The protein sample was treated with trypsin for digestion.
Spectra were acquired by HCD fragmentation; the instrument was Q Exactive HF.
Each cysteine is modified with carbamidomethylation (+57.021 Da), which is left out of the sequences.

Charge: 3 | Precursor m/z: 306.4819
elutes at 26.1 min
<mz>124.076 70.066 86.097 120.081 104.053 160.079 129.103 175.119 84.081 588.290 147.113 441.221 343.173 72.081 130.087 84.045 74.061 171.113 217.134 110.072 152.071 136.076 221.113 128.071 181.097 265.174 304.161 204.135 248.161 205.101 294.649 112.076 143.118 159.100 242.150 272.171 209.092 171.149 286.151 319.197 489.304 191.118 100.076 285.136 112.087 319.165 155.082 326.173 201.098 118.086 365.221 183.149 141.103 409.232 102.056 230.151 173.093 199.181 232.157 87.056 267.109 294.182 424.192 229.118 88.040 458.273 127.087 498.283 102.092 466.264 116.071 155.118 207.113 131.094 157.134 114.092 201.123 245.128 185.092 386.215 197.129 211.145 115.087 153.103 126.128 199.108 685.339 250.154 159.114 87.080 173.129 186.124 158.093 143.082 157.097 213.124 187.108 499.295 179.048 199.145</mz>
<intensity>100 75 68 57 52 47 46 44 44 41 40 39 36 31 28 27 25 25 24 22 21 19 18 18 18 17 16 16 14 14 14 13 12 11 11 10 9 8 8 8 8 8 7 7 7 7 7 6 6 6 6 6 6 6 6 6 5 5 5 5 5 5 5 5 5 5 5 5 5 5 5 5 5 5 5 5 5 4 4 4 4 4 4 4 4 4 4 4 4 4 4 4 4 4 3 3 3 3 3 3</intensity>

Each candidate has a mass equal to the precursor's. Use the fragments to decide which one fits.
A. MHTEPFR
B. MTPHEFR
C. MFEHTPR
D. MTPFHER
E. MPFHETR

MTPFHER, labeled D.

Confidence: confident
Fragment annotation: Imm-P = 70.066, Imm-T = 74.061, Imm-E-H2O = 84.045, Imm-E = 102.056, Imm-M = 104.053, Imm-H = 110.072, Imm-R-NH3 = 112.087, Imm-F = 120.081, y1-NH3 = 158.093, y1 = 175.119, a2 = 205.101, y3^2+ = 221.113, y5^3+ = 229.118, y2-H2O = 286.151, y4^2+ = 294.649, y2 = 304.161, y5^2+ = 343.173, y3-NH3 = 424.192, y3 = 441.221, y4 = 588.290, y5 = 685.339